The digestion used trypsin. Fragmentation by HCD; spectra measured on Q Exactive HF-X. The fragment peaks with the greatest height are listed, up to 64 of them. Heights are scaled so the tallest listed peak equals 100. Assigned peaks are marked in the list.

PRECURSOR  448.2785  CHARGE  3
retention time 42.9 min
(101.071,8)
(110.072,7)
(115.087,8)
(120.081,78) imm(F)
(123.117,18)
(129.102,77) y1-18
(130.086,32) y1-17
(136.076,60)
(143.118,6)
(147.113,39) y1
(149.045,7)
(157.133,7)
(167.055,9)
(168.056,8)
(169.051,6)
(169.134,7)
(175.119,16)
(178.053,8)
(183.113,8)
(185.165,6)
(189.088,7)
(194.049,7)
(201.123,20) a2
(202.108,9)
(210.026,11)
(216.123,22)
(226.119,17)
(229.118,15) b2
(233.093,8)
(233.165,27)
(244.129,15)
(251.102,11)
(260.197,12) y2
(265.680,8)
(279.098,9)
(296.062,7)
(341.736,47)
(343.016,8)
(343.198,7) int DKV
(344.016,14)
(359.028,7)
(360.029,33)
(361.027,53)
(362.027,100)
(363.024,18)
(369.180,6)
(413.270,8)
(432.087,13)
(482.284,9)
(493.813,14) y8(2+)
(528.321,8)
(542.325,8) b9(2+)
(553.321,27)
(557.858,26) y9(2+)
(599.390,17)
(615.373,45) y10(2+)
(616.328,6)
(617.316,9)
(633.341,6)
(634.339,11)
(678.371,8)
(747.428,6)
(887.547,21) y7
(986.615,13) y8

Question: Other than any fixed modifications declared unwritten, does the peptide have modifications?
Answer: No, nothing to report.

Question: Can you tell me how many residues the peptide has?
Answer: 11 residues.

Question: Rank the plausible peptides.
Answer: IDKVNFRPILK
Estimated confidence: almost certain
Also possible: -

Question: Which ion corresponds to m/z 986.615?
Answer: What appears at m/z 986.615 is y8, namely the last 8 residues (VNFRPILK), charge 1+.

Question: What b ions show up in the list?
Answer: b2 and b9.